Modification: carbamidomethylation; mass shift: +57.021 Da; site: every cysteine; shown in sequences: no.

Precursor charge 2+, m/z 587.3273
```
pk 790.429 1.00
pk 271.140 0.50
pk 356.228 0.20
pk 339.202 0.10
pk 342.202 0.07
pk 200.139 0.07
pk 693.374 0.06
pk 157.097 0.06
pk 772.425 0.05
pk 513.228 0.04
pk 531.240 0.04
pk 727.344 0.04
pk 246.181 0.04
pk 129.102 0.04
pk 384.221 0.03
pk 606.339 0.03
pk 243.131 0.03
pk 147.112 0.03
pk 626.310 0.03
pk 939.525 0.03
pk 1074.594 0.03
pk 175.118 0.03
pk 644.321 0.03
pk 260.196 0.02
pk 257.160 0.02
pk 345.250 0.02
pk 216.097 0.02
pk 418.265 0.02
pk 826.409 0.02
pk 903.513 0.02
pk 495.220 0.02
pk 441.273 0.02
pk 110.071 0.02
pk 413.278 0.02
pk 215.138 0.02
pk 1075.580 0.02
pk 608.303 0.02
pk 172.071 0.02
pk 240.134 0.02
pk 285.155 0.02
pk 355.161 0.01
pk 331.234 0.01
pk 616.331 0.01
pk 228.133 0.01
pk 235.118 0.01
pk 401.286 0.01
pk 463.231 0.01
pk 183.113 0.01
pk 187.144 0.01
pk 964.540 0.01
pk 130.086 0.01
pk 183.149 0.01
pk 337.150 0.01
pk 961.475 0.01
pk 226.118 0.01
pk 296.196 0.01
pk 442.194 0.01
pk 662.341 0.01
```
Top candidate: VGNIPSSTSALK (99%)
Formula: C50H88N14O18 | Calculated monoisotopic mass: 1172.6401 Da | Precursor mass error: -0.0 ppm | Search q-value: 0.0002
Ions assigned:
| m/z | ion |
|---|---|
| 790.429 | y8 |
| 271.140 | b3 |
| 356.228 | a4 |
| 200.139 | internal NI-CO |
| 693.374 | y7 |
| 157.097 | b2 |
| 772.425 | y8-H2O |
| 531.240 | internal PSSTSA |
| 129.102 | a2 |
| 384.221 | b4 |
| 606.339 | y6 |
| 147.112 | y1 |
| 260.196 | y2 |
| 418.265 | y4 |
| 903.513 | y9 |
| 172.071 | internal GN |
| 285.155 | internal GNI |
| 331.234 | y3 |
| 228.133 | internal NI |
| 130.086 | y1-NH3 |

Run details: Digest: trypsin. Spectra were acquired on Orbitrap Fusion Lumos.